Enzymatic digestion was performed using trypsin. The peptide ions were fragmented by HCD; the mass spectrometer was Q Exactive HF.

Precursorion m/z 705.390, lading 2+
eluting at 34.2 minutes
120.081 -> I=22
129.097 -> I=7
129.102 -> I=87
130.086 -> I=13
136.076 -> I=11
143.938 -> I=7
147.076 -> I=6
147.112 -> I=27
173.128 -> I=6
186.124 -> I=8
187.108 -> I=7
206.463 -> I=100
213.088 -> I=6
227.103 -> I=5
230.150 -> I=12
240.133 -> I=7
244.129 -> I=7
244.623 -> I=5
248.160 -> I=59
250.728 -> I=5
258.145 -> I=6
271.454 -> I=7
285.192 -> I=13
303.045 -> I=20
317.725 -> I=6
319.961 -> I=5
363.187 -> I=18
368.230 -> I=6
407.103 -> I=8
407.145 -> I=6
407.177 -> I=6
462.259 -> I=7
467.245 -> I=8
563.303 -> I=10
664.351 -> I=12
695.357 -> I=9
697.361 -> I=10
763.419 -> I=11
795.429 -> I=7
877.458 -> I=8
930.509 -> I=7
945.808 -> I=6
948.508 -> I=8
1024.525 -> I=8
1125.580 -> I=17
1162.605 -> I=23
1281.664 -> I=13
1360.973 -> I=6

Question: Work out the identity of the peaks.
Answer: 147.112 y1; 248.160 y2; 363.187 y3; 462.259 y4; 563.303 y5; 664.351 y6; 763.419 y7; 877.458 y8; 1024.525 y9; 1125.580 y10; 1281.664 y12; 186.124 b2; 285.192 b3; 948.508 b9; 1162.605 b11; 129.102 y1-H2O; 130.086 y1-NH3; 230.150 y2-H2O; 368.230 b4-H2O; 930.509 b9-H2O; 240.133 internal-GVT-H2O; 258.145 internal-GVT; 120.081 imm. F

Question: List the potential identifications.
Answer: {"KGVTFNVTTVDTK": "very high"}

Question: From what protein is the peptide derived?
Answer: Chloride intracellular channel protein 1 (CLIC1, O00299), residues 37 to 49.

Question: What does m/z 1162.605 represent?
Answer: At m/z 1162.605: b11, corresponding to the first 11 residues (KGVTFNVTTVD), charge 1+.